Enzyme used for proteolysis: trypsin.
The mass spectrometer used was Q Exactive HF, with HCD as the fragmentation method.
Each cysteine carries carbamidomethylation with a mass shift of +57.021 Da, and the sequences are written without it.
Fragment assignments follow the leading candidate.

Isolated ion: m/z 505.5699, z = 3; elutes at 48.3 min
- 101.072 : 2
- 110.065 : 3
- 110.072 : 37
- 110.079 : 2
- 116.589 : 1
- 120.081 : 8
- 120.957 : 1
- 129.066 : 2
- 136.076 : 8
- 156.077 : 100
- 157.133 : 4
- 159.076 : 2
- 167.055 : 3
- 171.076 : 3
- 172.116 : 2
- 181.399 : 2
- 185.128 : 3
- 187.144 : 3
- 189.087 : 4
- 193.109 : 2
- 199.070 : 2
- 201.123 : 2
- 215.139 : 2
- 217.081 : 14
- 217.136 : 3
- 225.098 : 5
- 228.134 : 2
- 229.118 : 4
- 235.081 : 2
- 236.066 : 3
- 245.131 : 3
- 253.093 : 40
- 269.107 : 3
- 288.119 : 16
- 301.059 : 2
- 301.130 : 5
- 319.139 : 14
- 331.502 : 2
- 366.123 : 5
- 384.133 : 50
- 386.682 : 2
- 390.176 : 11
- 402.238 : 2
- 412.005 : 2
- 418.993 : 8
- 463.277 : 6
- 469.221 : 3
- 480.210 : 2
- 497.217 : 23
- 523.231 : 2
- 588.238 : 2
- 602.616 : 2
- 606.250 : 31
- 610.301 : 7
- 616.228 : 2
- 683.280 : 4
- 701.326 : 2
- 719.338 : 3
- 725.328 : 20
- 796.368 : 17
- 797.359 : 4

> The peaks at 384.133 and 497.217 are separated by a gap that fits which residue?
Observed 113.084, residue mass 113.084, matched to leucine or isoleucine (L/I).

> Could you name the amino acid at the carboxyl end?
Histidine (H)

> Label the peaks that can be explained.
{"156.08": "y1", "319.14": "y2", "390.18": "y3", "606.25": "y5", "719.34": "y6", "253.09": "b2", "384.13": "b3", "497.22": "b4", "610.30": "b5", "725.33": "b6", "796.37": "b7", "301.13": "y2-18", "588.24": "y5-18", "701.33": "y6-18", "386.68": "y7-18^2", "235.08": "b2-18", "366.12": "b3-18", "225.10": "a2", "469.22": "a4", "157.13": "int(AL-28)", "185.13": "int(AL)", "187.14": "int(LT-28)", "189.09": "int(TD-28)", "199.07": "int(TD-18)", "201.12": "int(LD-28)", "215.14": "int(LT)", "217.08": "int(TD)", "217.14": "int(MI-28)", "229.12": "int(LD)", "245.13": "int(MI)", "269.11": "int(HM)", "288.12": "int(TDA)", "110.07": "H immonium", "136.08": "Y immonium"}

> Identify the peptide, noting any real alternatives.
DHMILDALTDAYH (prob. 0.99)

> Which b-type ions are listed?
b2, b3, b4, b5, b6 and b7.